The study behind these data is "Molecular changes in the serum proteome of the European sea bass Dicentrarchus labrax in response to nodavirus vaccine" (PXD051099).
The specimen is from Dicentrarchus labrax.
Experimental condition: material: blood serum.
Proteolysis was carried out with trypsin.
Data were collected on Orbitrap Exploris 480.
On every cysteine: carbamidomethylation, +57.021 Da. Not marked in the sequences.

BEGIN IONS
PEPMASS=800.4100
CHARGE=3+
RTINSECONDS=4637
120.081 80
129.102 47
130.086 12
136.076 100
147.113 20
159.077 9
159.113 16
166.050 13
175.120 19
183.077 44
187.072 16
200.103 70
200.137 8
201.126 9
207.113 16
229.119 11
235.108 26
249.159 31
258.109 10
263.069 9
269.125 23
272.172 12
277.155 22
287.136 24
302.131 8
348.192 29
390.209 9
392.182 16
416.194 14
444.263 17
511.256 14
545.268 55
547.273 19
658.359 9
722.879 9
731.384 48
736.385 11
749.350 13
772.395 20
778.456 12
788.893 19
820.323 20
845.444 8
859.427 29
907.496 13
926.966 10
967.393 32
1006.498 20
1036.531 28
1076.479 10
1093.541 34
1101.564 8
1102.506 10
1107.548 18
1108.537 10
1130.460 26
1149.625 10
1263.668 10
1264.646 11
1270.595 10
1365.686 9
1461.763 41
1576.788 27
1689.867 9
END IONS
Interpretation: AQSFIYIDPTNIEESKTW[Oxidation]LK
Match confidence: medium, 70%
Matched peaks: y1 = 147.11, y6 = 778.46, y7 = 907.50, y8 = 1036.53, y9 = 1149.63, y10 = 1263.67, y12 = 1461.76, y12^2 = 731.38, y13 = 1576.79, y13^2 = 788.89, y14 = 1689.87, y14^2 = 845.44, y15^2 = 926.97, b2 = 200.10, b3 = 287.14, y1-H2O = 129.10, y1-NH3 = 130.09, y3-H2O = 444.26, y12-NH3^2 = 722.88, b2-NH3 = 183.08, b3-H2O = 269.13, b4-H2O = 416.19, internal-SF-CO = 207.11, internal-ID = 229.12, internal-SF = 235.11, internal-IY-CO = 249.16, internal-IY = 277.16, internal-SFI = 348.19, internal-YID = 392.18, internal-SFIY = 511.26, F immonium = 120.08, Y immonium = 136.08